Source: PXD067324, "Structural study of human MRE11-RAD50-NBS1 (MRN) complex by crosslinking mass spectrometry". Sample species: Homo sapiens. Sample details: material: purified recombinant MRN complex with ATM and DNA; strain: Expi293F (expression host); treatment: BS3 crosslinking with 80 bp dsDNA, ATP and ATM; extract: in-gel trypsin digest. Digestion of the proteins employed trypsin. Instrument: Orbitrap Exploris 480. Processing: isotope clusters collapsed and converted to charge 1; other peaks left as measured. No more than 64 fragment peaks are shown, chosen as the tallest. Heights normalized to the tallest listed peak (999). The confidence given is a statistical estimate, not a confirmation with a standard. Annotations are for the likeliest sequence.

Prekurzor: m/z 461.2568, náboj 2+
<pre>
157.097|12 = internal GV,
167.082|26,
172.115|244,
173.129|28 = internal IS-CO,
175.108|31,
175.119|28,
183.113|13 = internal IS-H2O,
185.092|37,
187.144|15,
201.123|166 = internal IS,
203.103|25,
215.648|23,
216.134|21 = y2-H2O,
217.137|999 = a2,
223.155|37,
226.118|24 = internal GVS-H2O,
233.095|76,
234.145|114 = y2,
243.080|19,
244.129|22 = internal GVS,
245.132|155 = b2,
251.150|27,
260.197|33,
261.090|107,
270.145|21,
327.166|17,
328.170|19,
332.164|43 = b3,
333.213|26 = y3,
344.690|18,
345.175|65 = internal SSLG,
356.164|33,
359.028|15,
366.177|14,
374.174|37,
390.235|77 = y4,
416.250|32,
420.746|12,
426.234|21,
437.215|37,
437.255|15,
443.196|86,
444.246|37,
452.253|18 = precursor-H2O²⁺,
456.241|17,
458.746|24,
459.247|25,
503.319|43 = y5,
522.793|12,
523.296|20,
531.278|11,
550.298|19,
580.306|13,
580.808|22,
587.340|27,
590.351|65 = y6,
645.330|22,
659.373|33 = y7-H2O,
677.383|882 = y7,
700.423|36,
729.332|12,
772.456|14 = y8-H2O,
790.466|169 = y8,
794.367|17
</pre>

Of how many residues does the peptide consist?
9 residues in total.

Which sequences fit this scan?
MISSLGVSK - 0.99

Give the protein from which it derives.
DNA repair protein RAD50 (RAD50, Q92878), residues 140 to 148.

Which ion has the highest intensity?
The ion a2 accounts for m/z 217.137: the first 2 residues (MI), charge 1+, minus CO.